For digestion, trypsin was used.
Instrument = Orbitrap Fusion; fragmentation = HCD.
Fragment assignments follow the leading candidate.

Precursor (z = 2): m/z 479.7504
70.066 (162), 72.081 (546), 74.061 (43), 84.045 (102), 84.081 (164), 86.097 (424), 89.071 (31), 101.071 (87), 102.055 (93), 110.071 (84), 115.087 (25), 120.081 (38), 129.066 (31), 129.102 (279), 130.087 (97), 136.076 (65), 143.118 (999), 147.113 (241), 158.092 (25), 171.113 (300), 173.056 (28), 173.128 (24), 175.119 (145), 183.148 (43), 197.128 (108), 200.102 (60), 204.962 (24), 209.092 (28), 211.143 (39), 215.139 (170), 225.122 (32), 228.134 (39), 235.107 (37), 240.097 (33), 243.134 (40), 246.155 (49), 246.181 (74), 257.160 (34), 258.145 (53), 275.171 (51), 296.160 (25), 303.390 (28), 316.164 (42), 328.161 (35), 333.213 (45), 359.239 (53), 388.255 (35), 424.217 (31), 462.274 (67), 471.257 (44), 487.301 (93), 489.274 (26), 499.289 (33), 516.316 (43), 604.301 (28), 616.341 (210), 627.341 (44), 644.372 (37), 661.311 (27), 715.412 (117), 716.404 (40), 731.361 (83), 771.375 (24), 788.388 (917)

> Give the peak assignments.
175.119 → y1
246.155 → y2
359.239 → y3
487.301 → y4
616.341 → y5
731.361 → y6
788.388 → y7
171.113 → b2
228.134 → b3
158.092 → y1-NH3
143.118 → a2
173.056 → internal GD
72.081 → imm(V)
84.045 → imm(E-H2O)
86.097 → imm(L/I)
101.071 → imm(Q)
102.055 → imm(E)

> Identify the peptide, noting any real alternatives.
{"AVGDEQLAR": "firm"}

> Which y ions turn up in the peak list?
y1, y2, y3, y4, y5, y6 and y7.

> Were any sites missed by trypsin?
No site was missed.

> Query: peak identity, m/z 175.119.
m/z 175.119 represents y1, namely the last residue (R), charge 1+.